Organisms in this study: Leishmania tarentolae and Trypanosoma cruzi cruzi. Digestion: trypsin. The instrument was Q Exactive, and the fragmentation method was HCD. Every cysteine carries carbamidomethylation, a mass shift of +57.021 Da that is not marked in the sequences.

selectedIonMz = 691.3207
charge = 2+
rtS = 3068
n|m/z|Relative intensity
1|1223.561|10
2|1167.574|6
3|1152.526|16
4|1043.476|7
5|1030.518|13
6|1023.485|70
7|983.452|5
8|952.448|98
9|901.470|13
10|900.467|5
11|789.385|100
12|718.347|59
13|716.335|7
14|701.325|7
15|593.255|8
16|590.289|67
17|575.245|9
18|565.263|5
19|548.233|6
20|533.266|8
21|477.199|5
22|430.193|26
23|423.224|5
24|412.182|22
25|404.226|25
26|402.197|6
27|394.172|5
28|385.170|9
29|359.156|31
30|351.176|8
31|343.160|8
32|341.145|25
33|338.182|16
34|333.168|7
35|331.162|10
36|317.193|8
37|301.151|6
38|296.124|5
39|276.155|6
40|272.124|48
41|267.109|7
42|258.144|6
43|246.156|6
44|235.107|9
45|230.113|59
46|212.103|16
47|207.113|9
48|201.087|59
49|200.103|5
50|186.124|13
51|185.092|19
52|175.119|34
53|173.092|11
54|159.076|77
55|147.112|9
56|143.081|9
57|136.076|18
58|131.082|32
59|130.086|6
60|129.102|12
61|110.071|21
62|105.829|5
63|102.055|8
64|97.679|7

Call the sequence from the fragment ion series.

With m/z 691.3207 and charge 2+, the precursor has a neutral mass of 1380.627 Da.

y series (read from the C-terminus; start 19.018, water plus a proton):
y1 175.119: +156.101 = R
y2 246.156: +71.037 = A
y3 317.193: +71.037 = A
y4 404.226: +87.033 = S
y5 533.266: +129.040 = E
y6 590.289: +57.023 = G
y7 718.347: +128.058 = Q
y8 789.385: +71.038 = A
y9 952.448: +163.063 = Y
y10 1023.485: +71.037 = A
y11 1152.526: +129.041 = E
y12 1223.561: +71.035 = A
Gap between the last y ion and the whole peptide (MH+): 158.07 = tentatively A + S, or G + T, order unknown

b-ion ladder, read starting at the N-terminus, from a single proton (1.007):
b2 159.076: +158.069 = tentatively A + S, or G + T, order unknown
b3 230.113: +71.037 = A
b4 359.156: +129.043 = E
b5 430.193: +71.037 = A
b6 593.255: +163.062 = Y

From these steps alone: {158.069}AEAYAQGESAAR.

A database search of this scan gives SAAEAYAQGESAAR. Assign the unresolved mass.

SA weighs 158.069, for the gap of 158.069.
Peptide mass: 1380.627 Da (calculated).

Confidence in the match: 0.99
Peak identities: y(1) at 175.119, y(2) at 246.156, y(3) at 317.193, y(4) at 404.226, y(5) at 533.266, y(6) at 590.289, y(7) at 718.347, y(8) at 789.385, y(9) at 952.448, y(10) at 1023.485, y(11) at 1152.526, y(12) at 1223.561, b(2) at 159.076, b(3) at 230.113, b(4) at 359.156, b(5) at 430.193, b(6) at 593.255, y(7)-NH3 at 701.325, b(3)-H2O at 212.103, b(4)-H2O at 341.145, b(5)-H2O at 412.182, b(6)-H2O at 575.245, a(2) at 131.082, a(4) at 331.162, a(5) at 402.197, a(6) at 565.263, AA internal at 143.081, AE-CO internal at 173.092, AQ internal at 200.103, AE internal at 201.087, AY-CO internal at 207.113, AY internal at 235.107, AAE internal at 272.124, AAEA internal at 343.160, imm. E at 102.055, imm. Y at 136.076